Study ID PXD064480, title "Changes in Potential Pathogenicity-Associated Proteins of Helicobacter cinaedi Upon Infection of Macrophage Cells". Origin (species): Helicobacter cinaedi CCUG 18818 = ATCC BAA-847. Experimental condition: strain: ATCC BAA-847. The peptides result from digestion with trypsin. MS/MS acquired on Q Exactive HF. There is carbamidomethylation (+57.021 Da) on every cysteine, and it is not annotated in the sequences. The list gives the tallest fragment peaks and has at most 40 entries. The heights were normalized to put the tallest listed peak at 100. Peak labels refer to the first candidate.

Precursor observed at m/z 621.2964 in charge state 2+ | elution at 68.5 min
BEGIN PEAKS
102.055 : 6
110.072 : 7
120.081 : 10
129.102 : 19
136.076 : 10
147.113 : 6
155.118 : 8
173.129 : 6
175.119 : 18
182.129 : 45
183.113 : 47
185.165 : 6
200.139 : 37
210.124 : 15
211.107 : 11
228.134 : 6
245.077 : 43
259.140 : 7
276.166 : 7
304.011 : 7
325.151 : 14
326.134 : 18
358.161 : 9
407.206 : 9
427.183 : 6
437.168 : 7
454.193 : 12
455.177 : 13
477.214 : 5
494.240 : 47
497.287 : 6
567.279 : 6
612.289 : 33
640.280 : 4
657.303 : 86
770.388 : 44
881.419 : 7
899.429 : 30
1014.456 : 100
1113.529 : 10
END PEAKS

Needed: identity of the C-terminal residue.
That is arginine (R).

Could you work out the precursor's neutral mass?
That works out to 1240.578 Da: (m/z − 1.00728) × 2.

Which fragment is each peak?
ion	m/z
y1	175.12
y2	276.17
y3	407.21
y4	494.24
y5	657.30
y6	770.39
y7	899.43
y8	1014.46
y9	1113.53
b2	228.13
y2-NH3	259.14
y4-NH3	477.21
y5-NH3	640.28
y7-H2O	881.42
b2-H2O	210.12
b2-NH3	211.11
b3-H2O	325.15
b3-NH3	326.13
b4-H2O	454.19
b4-NH3	455.18
b5-H2O	567.28
a2	200.14
precursor-H2O++	612.29
DE internal	245.08
DEL internal	358.16
imm E	102.06
imm Y	136.08

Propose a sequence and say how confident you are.
QVDELYSMTR - 0.99

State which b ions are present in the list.
b2.

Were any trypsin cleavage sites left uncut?
None.